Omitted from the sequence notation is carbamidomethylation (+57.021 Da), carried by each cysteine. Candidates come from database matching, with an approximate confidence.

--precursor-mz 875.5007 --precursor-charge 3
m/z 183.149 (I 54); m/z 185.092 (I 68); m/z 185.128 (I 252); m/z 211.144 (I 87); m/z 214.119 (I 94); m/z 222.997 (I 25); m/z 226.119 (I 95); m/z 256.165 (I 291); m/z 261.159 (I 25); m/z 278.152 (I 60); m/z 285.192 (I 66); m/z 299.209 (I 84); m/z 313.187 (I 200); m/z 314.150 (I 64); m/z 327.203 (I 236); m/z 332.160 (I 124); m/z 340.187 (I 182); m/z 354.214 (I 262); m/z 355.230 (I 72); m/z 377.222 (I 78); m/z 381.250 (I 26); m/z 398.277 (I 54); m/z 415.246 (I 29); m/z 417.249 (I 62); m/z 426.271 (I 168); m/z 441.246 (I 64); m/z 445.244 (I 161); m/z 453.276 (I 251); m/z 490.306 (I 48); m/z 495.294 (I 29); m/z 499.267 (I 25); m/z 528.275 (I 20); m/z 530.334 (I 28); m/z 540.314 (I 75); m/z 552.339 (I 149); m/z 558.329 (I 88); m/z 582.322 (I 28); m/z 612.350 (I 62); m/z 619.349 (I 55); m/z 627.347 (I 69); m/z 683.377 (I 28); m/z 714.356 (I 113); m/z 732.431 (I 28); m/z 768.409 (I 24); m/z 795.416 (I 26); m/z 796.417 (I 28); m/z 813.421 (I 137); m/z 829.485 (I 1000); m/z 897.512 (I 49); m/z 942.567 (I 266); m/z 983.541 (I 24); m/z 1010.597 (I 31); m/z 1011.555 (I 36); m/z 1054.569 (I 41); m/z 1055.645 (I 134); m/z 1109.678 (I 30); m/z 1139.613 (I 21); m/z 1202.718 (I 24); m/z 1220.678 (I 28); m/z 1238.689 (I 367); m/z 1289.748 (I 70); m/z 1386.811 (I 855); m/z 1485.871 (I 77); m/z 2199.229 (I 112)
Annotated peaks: internal LP-CO at 183.149 | internal SP at 185.092 | b2+ at 185.128 | internal LP at 211.144 | internal AAA at 214.119 | internal PQ at 226.119 | b3+ at 256.165 | internal FL at 261.159 | y2+ at 278.152 | a4+ at 299.209 | internal AAAV at 313.187 | internal PSF-H2O at 314.150 | b4+ at 327.203 | internal PSF at 332.160 | internal PLE at 340.187 | internal PQK at 354.214 | y3+ at 377.222 | a5+ at 398.277 | y7++ at 415.246 | b5+ at 426.271 | internal SPQK at 441.246 | internal PSFL at 445.244 | y4+ at 490.306 | internal PLEIV at 552.339 | internal PSFLL at 558.329 | b6+ at 612.350 | y5+ at 619.349 | internal PLEIVM at 683.377 | y6+ at 732.431 | b8-H2O+ at 768.409 | y7+ at 829.485 | y8+ at 942.567 | y9+ at 1055.645 | b11+ at 1139.613 | y10+ at 1202.718 | y22++ at 1220.678 | b12+ at 1238.689 | y11+ at 1289.748 | y12+ at 1386.811 | y13+ at 1485.871 | y19+ at 2199.229
Leading candidate: IAAAVWSSPQKVPSFLLPLEIVMK, very high
Modifications: none; Formula: C125H202N28O31S; Intensity explained: 83%; Cleavages seen: 17 of 23; From protein: Putative methyltransferase type 11 (NVIE_027650, A0A060HUD7); Location: 76-99; Precursor neutral mass: 2623.480 Da

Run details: The sample material stems from Nitrososphaera viennensis EN76. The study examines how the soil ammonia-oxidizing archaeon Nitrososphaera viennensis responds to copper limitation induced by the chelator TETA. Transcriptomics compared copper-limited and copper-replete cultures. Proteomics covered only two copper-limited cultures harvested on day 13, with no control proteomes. Conditions of this sample: strain: EN76; material: cells; treatment: copper limitation (TETA chelator); time: 13 days; extract: TRIzol protein extract. Peptides were produced with trypsin as the protease. Acquisition was done on Q Exactive Plus. Processing: isotope clusters collapsed and converted to charge 1; other peaks left as measured.